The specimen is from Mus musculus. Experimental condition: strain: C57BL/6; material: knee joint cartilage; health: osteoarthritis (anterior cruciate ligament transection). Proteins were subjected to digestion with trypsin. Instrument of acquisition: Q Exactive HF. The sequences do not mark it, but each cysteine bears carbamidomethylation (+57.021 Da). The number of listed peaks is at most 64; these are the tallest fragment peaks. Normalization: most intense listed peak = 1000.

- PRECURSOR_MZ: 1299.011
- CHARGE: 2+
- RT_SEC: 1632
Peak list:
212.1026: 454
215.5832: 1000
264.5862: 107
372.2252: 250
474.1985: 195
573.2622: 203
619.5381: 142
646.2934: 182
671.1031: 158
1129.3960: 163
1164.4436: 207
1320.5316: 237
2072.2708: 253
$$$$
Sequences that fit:
1) VPNFDQSDSDGDGVGDACDNCPQK, low
Observed mass: 2596.007 Da
Ions assigned: y3 at 372.2252, internal PNFD at 474.1985, b5 at 573.2622, y5 at 646.2934, y10 at 1164.4436, y12 at 1320.5316